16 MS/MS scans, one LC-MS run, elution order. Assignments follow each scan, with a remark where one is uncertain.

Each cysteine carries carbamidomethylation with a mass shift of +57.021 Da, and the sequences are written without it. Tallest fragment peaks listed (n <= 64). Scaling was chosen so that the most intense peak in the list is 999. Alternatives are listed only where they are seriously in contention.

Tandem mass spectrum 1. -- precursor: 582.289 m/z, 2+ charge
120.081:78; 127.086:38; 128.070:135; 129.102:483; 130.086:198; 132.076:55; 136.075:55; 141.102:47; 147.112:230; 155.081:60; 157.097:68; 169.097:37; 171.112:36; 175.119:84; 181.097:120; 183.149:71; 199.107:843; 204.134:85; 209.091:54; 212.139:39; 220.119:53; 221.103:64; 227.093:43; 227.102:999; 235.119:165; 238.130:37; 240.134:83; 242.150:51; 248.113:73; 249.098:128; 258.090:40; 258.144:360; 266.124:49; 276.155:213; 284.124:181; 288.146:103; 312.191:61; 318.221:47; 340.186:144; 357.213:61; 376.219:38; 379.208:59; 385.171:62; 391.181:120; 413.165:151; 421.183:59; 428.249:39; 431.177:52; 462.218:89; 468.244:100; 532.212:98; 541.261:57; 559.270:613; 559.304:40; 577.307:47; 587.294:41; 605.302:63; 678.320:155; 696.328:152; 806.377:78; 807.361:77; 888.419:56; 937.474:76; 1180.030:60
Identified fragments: a1+ (128.070), y1-H2O+ (129.102), y1-NH3+ (130.086), int. PA-CO (141.102), y1+ (147.112), int. PA (169.097), a2+ (199.107), b2-H2O+ (209.091), b2+ (227.102), int. HP (235.119), int. QH-CO (238.130), int. IQ (242.150), y2-H2O+ (258.144), int. QH (266.124), y2+ (276.155), int. PAD (284.124), a3+ (312.191), b3+ (340.186), int. IQH (379.208), y3+ (391.181), int. PADE (413.165), int. HPAD (421.183), y4+ (462.218), b4+ (468.244), y5-H2O+ (541.261), y5+ (559.270), a5+ (577.307), b5-H2O+ (587.294), b5+ (605.302), y6-H2O+ (678.320), y6+ (696.328), y7-H2O+ (806.377), y7-NH3+ (807.361), b8+ (888.419), y8+ (937.474)
Match: (+26.02)-EAIQHPADEK
Certainty: highly likely
Not ruled out: nothing close
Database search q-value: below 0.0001

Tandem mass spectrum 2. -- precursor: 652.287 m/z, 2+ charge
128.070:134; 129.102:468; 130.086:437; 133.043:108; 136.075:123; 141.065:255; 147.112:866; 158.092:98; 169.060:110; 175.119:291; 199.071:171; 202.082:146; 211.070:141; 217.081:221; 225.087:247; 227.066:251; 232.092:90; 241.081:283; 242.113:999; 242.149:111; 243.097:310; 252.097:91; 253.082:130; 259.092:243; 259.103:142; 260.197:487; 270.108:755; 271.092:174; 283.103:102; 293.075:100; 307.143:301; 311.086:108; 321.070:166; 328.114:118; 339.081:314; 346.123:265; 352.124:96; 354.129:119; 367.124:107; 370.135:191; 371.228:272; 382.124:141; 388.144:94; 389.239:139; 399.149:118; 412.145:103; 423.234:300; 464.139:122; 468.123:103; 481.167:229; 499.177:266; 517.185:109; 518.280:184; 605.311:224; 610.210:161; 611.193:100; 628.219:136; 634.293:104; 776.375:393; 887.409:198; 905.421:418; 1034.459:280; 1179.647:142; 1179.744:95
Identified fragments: y1-H2O+ (129.102), y1-NH3+ (130.086), b1+ (141.065), y1+ (147.112), int. SE-H2O (199.071), int. NS (202.082), int. SE (217.081), int. EE-H2O (241.081), a2+ (242.113), b2-H2O+ (252.097), b2-NH3+ (253.082), int. EE (259.092), int. GNS (259.103), y2+ (260.197), b2+ (270.108), int. SEE-H2O (328.114), int. SEE (346.123), y3-H2O+ (371.228), b3-NH3+ (382.124), int. EGNS (388.144), y3+ (389.239), b3+ (399.149), y4+ (518.280), y5+ (605.311), y7+ (776.375), y8-H2O+ (887.409), y8+ (905.421), y9+ (1034.459)
Match: (+26.02)-NEEEGNSEEIK
Certainty: more likely than not
Not ruled out: nothing close

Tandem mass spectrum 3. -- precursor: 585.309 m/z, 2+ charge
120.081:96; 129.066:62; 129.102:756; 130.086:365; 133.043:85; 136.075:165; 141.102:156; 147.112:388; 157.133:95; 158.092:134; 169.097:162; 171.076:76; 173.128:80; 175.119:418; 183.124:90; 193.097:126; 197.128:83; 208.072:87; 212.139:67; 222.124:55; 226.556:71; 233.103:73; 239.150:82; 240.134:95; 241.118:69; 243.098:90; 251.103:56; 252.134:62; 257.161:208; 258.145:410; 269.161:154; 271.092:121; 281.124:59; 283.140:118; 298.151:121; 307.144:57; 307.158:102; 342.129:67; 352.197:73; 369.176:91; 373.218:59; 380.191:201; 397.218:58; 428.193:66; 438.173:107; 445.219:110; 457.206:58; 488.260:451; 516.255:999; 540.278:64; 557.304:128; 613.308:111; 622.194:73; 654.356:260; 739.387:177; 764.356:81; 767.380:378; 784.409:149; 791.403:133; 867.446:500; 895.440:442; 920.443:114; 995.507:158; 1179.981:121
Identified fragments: imm(F) (120.081), y1-H2O+ (129.102), y1-NH3+ (130.086), y1+ (147.112), b1+ (183.124), int. PPG (252.134), y2-H2O+ (257.161), y2-NH3+ (258.145), b2-NH3+ (281.124), int. PGQ (283.140), b2+ (298.151), b5++ (307.158), int. PPGQ (380.191), b3-NH3+ (428.193), b3+ (445.219), a4+ (488.260), b4+ (516.255), y5-NH3+ (540.278), y5+ (557.304), b5+ (613.308), y6+ (654.356), a7+ (739.387), b7+ (767.380), a8+ (867.446), b8+ (895.440)
Match: (+26.02)-RDFAPPGQQK
Certainty: highly likely
Not ruled out: nothing close
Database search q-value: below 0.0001

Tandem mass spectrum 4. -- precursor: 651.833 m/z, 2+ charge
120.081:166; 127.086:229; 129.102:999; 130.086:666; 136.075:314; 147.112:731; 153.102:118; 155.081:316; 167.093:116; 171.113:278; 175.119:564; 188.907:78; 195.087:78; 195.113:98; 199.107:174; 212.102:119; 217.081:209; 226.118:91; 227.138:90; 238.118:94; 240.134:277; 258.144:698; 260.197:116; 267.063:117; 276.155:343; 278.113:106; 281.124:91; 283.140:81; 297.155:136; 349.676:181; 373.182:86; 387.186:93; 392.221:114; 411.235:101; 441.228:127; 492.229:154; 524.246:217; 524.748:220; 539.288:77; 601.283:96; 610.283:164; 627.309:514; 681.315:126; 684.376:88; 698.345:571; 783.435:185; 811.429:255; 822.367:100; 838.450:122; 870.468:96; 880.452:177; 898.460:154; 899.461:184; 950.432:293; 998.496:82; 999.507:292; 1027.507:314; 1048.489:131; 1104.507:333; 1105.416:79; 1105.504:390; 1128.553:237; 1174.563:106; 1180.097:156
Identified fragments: y1-H2O+ (129.102), y1-NH3+ (130.086), y1+ (147.112), a2+ (227.138), y2-H2O+ (258.144), y2+ (276.155), b6++ (349.676), int. DRT (373.182), y3-H2O+ (387.186), b3+ (411.235), y4+ (492.229), b5-NH3+ (610.283), b5+ (627.309), b6-NH3+ (681.315), b6+ (698.345), a7+ (783.435), b7+ (811.429), a8+ (870.468), b8-H2O+ (880.452), b8+ (898.460), a9+ (999.507), b9+ (1027.507)
Match: (+26.02)-IDRTDAISEEK
Certainty: highly likely
Not ruled out: nothing close
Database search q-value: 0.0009

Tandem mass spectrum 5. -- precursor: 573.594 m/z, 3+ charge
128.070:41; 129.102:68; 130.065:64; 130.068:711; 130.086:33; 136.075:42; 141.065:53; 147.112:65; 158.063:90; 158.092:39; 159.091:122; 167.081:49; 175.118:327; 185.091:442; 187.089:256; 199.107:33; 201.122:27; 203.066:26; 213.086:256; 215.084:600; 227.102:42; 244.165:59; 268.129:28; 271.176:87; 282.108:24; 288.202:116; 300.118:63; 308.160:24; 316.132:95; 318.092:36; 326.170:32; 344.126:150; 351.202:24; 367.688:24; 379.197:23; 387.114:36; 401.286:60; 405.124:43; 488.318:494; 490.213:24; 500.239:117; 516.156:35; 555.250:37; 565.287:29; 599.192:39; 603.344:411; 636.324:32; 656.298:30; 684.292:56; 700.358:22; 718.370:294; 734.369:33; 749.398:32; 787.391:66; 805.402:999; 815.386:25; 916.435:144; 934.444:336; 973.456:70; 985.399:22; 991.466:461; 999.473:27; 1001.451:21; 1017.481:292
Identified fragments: y1-H2O+ (129.102), y1-NH3+ (130.086), imm(Y) (136.075), b1+ (141.065), y1+ (147.112), imm(W) (159.091), y2+ (244.165), y6++ (367.688), b4+ (555.250), a5+ (656.298), b5+ (684.292), y6+ (734.369), b7+ (985.399)
Match: (+26.02)-NREEEWDPEYTPK
Certainty: less likely
Not ruled out: nothing close

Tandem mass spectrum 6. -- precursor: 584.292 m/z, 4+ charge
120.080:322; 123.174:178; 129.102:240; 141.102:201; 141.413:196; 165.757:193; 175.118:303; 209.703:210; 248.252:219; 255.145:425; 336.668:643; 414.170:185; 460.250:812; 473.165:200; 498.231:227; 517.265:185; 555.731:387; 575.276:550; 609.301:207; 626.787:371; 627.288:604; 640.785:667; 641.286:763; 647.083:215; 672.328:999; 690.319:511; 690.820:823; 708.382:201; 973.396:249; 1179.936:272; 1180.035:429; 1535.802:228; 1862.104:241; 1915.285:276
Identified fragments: y1+ (175.118), y2-NH3+ (255.145), y6++ (336.668), b8-NH3++ (414.170), y4+ (460.250), b10++ (555.731), y5+ (575.276), b12++ (640.785), b12++ 13C (641.286), y6+ (672.328), b13++ (690.319), b13++ 13C (690.820), b9+ (973.396)
Match: (+26.02)-SGYHQSASEHGLVVIAPDTSPR
Certainty: less likely
Not ruled out: nothing close

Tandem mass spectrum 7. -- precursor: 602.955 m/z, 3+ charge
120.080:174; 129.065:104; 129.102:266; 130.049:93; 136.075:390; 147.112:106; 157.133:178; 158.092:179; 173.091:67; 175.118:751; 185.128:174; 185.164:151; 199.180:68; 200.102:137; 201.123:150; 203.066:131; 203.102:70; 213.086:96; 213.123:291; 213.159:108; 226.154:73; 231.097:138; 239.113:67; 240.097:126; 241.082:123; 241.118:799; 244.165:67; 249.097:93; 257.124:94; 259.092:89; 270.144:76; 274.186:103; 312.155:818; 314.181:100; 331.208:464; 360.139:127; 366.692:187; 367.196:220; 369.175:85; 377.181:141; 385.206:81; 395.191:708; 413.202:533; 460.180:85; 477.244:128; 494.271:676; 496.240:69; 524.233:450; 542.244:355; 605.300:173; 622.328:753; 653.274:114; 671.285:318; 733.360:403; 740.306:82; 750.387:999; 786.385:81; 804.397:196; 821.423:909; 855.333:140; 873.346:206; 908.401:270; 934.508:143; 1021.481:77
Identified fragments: imm(Y) (136.075), int. LA-CO (157.133), y1-NH3+ (158.092), int. AT (173.091), y1+ (175.118), int. LA (185.128), int. AQ (200.102), int. SD (203.066), int. TE-CO (203.102), int. TE-H2O (213.086), a2+ (213.123), int. TE (231.097), int. EE-H2O (241.082), b2+ (241.118), int. QQ (257.124), int. EE (259.092), y2+ (274.186), b3+ (312.155), y3-NH3+ (314.181), y3+ (331.208), int. TEE (360.139), a4+ (385.206), b4-H2O+ (395.191), b4+ (413.202), y4-NH3+ (477.244), y4+ (494.271), b5-H2O+ (524.233), b5+ (542.244), y5-NH3+ (605.300), y5+ (622.328), b6-H2O+ (653.274), b6+ (671.285), y6-NH3+ (733.360), b7-H2O+ (740.306), y6+ (750.387), y7-NH3+ (804.397), y7+ (821.423), b8-H2O+ (855.333), b8+ (873.346), y8+ (934.508)
Match: (+26.02)-VDATEESDLAQQYGVR
Certainty: highly likely
Not ruled out: nothing close
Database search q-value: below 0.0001

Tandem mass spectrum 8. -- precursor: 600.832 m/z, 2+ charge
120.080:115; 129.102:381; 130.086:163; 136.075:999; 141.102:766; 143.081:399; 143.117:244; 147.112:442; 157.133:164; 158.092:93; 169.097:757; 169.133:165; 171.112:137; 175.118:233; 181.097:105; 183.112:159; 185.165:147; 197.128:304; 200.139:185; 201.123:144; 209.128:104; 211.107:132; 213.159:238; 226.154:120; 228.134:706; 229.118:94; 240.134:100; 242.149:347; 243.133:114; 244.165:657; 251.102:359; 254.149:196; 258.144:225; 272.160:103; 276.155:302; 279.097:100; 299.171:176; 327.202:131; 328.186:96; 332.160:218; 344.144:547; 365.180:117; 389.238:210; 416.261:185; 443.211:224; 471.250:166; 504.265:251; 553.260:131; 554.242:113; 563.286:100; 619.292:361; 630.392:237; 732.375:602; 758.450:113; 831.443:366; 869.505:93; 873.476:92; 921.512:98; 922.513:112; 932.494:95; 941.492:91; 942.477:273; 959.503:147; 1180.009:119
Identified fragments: y1-H2O+ (129.102), y1-NH3+ (130.086), b2+ (143.081), y1+ (147.112), b3+ (242.149), y2-H2O+ (258.144), y2+ (276.155), int. AVQ (299.171), int. VQV (327.202), int. VLD (328.186), int. LDD (344.144), y3+ (389.238), int. VLDD (443.211), y8-H2O++ (471.250), y4+ (504.265), y5+ (619.292), y6+ (732.375), y7+ (831.443), y8-H2O+ (941.492), y8-NH3+ (942.477), y8+ (959.503)
Match: AAVQVLDDIEK
Certainty: highly likely
Not ruled out: nothing close

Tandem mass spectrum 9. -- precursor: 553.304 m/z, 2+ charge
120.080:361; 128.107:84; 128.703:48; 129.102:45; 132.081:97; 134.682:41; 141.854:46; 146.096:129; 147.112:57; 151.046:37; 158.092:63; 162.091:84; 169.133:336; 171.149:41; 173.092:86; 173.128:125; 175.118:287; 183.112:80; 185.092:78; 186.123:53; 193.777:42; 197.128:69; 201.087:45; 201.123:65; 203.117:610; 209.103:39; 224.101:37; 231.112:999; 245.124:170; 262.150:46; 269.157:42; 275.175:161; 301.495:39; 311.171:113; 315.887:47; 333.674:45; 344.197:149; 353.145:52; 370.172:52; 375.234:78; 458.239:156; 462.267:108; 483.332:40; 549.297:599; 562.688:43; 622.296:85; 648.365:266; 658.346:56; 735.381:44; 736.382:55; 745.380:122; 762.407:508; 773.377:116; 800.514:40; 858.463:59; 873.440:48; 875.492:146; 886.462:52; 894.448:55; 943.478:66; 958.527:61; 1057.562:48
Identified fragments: imm(F) (120.080), a1+ (146.096), y1-NH3+ (158.092), int. SI-CO (173.128), y1+ (175.118), int. SI-H2O (183.112), int. SI (201.123), a2+ (203.117), b2+ (231.112), y2-NH3+ (245.124), y2+ (262.150), b3+ (344.197), y3+ (375.234), b4+ (458.239), y4+ (462.267), y5+ (549.297), y6+ (648.365), y7-NH3+ (745.380), y7+ (762.407), y8-NH3+ (858.463), y8+ (875.492)
Match: (+26.02)-FGLNVSSISR
Certainty: more likely than not
Not ruled out: nothing close

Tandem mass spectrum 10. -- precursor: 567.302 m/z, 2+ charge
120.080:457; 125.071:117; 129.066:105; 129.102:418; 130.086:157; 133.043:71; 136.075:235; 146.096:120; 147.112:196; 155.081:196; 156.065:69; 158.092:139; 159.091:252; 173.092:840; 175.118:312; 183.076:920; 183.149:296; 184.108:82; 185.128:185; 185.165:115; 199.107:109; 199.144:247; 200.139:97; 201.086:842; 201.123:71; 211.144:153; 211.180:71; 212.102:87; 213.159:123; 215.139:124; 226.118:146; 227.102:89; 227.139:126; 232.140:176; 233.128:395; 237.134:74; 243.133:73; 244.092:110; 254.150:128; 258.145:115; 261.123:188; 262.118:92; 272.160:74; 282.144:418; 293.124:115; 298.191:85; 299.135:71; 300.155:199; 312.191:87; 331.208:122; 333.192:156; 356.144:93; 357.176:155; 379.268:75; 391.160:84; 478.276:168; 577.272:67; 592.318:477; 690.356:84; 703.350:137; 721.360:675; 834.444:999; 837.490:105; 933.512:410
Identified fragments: imm(F) (120.080), y1-NH3+ (158.092), a2+ (173.092), y1+ (175.118), b2-H2O+ (183.076), int. VL-CO (185.165), b2+ (201.086), int. VL (213.159), int. LE-CO (215.139), y2+ (232.140), int. LE (243.133), int. EN (244.092), int. NF (262.118), a3+ (272.160), b3-H2O+ (282.144), b3+ (300.155), y3+ (331.208), int. LEN (357.176), int. ENF (391.160), y4+ (478.276), y5+ (592.318), y6-H2O+ (703.350), y6+ (721.360), y7+ (834.444), y8+ (933.512)
Match: (+26.02)-SSVLENFVGR
Certainty: highly likely
Not ruled out: nothing close
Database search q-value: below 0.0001

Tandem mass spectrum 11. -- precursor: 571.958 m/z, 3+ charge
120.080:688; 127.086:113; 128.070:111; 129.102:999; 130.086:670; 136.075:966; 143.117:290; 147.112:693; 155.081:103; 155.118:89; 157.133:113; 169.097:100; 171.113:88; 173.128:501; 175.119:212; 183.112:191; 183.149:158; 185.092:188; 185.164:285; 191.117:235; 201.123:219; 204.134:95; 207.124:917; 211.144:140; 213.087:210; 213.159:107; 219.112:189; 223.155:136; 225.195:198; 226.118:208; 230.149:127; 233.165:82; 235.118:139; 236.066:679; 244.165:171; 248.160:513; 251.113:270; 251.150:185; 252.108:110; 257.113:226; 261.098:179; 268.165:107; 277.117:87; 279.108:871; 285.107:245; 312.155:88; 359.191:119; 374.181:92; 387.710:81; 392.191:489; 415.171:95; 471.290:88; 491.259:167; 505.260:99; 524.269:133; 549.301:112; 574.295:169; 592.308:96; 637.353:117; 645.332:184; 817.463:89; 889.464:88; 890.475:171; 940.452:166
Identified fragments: imm(F) (120.080), y1-H2O+ (129.102), y1-NH3+ (130.086), imm(Y) (136.075), y1+ (147.112), int. VT-CO (173.128), int. VT-H2O (183.112), int. LV-CO (185.164), int. VT (201.123), int. LV (213.159), int. HL-CO (223.155), y2-H2O+ (230.149), y2+ (248.160), a2+ (251.113), int. HL (251.150), int. NH (252.108), b2-H2O+ (261.098), int. FE (277.117), b2+ (279.108), y3-H2O+ (359.191), b3-H2O+ (374.181), y6++ (387.710), b3+ (392.191), int. YNH (415.171), b4+ (491.259), y4+ (524.269), b5-H2O+ (574.295), b5+ (592.308), y5+ (637.353), b6-H2O+ (645.332), b8+ (940.452)
Match: (+26.02)-DHLVTAYNHLFETK
Certainty: highly likely
Not ruled out: nothing close
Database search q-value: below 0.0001

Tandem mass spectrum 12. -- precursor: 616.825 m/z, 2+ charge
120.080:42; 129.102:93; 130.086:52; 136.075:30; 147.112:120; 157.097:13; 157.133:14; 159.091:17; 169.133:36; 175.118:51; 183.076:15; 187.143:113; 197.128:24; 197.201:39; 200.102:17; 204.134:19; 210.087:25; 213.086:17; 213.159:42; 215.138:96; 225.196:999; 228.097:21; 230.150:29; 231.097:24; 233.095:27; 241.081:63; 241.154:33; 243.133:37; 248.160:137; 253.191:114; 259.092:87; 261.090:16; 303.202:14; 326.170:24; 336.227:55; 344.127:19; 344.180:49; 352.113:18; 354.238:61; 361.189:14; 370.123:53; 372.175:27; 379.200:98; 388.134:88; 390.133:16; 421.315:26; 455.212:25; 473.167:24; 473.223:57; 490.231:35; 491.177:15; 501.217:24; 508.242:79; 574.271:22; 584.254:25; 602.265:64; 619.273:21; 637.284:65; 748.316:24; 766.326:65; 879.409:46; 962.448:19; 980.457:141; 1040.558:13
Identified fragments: y1-H2O+ (129.102), y1-NH3+ (130.086), y1+ (147.112), int. IT-CO (187.143), int. IT-H2O (197.128), int. IT (215.138), a2+ (225.196), y2-H2O+ (230.150), int. EE-CO (231.097), int. MT (233.095), int. EE-H2O (241.081), int. LE (243.133), y2+ (248.160), b2+ (253.191), int. EE (259.092), int. EM (261.090), int. TLE-H2O (326.170), b3-H2O+ (336.227), int. TLE (344.180), b3+ (354.238), y3-H2O+ (361.189), int. EEE-H2O (370.123), int. LEE (372.175), y3+ (379.200), int. EEE (388.134), int. EEM (390.133), int. TLEE (473.223), y4-H2O+ (490.231), int. EEMT (491.177), int. LEEE (501.217), y4+ (508.242), y5-H2O+ (619.273), y5+ (637.284), y6-H2O+ (748.316), y6+ (766.326), y7+ (879.409), y8-H2O+ (962.448), y8+ (980.457)
Match: (+26.02)-LITLEEEMTK
Certainty: highly likely
Not ruled out: nothing close
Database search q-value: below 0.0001

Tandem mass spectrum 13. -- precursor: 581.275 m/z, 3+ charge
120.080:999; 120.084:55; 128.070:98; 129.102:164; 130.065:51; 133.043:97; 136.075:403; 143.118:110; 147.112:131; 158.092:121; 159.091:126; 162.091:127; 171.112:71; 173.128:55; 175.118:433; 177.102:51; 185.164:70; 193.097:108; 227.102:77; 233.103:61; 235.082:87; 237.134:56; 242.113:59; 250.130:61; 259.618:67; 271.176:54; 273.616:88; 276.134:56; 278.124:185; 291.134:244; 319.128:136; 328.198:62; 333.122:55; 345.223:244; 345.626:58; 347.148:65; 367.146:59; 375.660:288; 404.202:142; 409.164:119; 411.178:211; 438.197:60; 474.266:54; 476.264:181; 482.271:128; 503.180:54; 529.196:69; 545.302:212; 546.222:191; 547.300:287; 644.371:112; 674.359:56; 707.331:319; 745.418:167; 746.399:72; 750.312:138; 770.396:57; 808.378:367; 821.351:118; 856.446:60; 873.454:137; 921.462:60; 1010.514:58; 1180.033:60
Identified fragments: imm(F) (120.080), imm(C(cam)) (133.043), int. GI-CO (143.118), y1-NH3+ (158.092), int. GI (171.112), y1+ (175.118), a2+ (250.130), y2-NH3+ (271.176), b4++ (273.616), int. FGA (276.134), b2+ (278.124), y3-NH3+ (328.198), int. TCA (333.122), y3+ (345.223), b5++ (347.148), b6-NH3++ (367.146), b6++ (375.660), b3+ (409.164), b7++ (411.178), y4+ (476.264), b4-NH3+ (529.196), b4+ (546.222), y5+ (547.300), y6+ (707.331), b6+ (750.312), y7+ (808.378), b7+ (821.351), y8+ (921.462)
Match: (+26.02)-NHMHFGAITCAMGIR
Certainty: highly likely
Not ruled out: nothing close
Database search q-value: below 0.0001

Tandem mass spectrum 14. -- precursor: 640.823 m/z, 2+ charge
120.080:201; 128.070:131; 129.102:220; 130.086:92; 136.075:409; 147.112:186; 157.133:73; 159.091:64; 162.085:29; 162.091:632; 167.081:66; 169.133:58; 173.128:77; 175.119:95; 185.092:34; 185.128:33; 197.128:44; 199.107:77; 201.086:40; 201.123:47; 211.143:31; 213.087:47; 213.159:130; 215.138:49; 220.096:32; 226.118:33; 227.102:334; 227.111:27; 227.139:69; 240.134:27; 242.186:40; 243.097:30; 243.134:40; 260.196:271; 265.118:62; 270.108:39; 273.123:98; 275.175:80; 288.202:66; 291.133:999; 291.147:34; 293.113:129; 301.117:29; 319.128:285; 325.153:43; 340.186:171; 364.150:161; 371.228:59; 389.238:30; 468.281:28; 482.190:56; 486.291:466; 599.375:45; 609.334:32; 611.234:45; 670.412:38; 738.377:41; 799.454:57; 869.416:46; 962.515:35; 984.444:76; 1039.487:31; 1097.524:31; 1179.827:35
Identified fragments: a1+ (128.070), y1-H2O+ (129.102), y1-NH3+ (130.086), imm(Y) (136.075), y1+ (147.112), int. AL-CO (157.133), int. AL (185.128), int. PE-CO (199.107), int. EA (201.086), int. LP (211.143), int. EL-CO (215.138), int. PE (227.102), y2-H2O+ (242.186), int. EL (243.134), y2+ (260.196), int. YE-CO (265.118), a2+ (291.133), int. YE (293.113), b2-H2O+ (301.117), b2+ (319.128), int. LPE (340.186), int. YEA (364.150), y3-H2O+ (371.228), y3+ (389.238), y4-H2O+ (468.281), b3+ (482.190), y4+ (486.291), y5+ (599.375), b4+ (611.234), y6+ (670.412), y7+ (799.454), y8+ (962.515)
Match: (+26.02)-EYYEALPELK
Certainty: highly likely
Not ruled out: nothing close
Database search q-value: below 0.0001

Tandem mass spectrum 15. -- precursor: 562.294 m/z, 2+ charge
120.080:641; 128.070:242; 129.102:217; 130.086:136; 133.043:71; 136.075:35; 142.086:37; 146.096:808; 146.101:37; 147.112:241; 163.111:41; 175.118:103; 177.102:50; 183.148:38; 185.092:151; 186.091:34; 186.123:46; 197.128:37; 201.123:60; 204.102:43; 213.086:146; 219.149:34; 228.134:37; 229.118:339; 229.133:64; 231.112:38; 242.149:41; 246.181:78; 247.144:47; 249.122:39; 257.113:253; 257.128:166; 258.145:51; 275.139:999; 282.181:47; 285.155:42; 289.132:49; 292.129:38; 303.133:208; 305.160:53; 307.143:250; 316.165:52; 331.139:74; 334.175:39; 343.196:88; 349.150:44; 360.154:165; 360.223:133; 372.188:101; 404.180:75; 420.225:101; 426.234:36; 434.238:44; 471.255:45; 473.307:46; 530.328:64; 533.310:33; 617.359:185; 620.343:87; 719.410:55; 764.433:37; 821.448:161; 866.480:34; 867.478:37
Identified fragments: imm(F) (120.080), a1+ (128.070), y1-H2O+ (129.102), y1-NH3+ (130.086), y1+ (147.112), int. LN (228.134), y2+ (246.181), int. SGL (258.145), a2+ (275.139), int. GLN (285.155), int. GFS (292.129), b2+ (303.133), y3-NH3+ (343.196), int. GFSG (349.150), b3+ (360.154), y3+ (360.223), int. SGLN (372.188), y4+ (473.307), y5+ (530.328), y6+ (617.359), y7+ (764.433), y8+ (821.448)
Match: (+26.02)-EFGFSGLNVK
Certainty: highly likely
Not ruled out: nothing close
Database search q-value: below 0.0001

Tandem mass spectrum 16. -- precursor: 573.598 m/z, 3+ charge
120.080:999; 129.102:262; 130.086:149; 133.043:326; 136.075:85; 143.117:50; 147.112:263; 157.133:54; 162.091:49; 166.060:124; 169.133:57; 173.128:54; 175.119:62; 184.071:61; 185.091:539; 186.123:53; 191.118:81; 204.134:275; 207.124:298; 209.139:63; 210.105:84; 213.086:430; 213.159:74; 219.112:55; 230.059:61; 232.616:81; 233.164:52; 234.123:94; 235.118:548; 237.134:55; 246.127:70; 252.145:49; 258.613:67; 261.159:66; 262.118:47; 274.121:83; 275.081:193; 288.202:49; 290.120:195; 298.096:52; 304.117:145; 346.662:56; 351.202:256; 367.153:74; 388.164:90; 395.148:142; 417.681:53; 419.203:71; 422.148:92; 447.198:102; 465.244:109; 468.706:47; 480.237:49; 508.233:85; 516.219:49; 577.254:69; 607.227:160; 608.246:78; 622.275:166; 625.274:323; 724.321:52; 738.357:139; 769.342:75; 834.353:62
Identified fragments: imm(F) (120.080), y1-H2O+ (129.102), y1-NH3+ (130.086), imm(C(cam)) (133.043), y1+ (147.112), a2+ (185.091), y2-H2O+ (186.123), y2+ (204.134), int. PH-CO (207.124), b2+ (213.086), int. FL-CO (233.164), int. NF-CO (234.123), int. PH (235.118), int. CL-CO (246.127), int. FL (261.159), int. NF (262.118), int. CL (274.121), int. CN (275.081), int. HC (298.096), b5++ (304.117), y3+ (351.202), int. CLN (388.164), int. PHC (395.148), b7++ (417.681), a4+ (419.203), int. CNF (422.148), b4+ (447.198), y4+ (465.244), int. PHCL (508.233), b5+ (607.227), y5-NH3+ (608.246), int. PHCLN (622.275), y5+ (625.274), y6+ (738.357), int. PHCLNF (769.342), b7+ (834.353)
Match: (+26.02)-ADPHCLNFLCNFGK
Certainty: highly likely
Not ruled out: nothing close
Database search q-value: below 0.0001

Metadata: The sample comes from Homo sapiens. The study characterises S656, a molecular glue degrader that drives CRL4-dependent degradation of cyclin K, found in a phenotypic screen of primary acute myeloid leukemia specimens. Whole-proteome mass spectrometry compared OCI-AML5 cells treated for 5 hours with 8 µM S656 or DMSO vehicle in biological triplicate. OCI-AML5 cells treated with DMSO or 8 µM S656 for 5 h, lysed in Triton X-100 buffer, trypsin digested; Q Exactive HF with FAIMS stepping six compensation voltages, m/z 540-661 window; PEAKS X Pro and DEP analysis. The sample: strain: OCI-AML5; material: cells. The peptides result from digestion with trypsin. The instrument in this experiment was Q Exactive HF; ions were fragmented by HCD.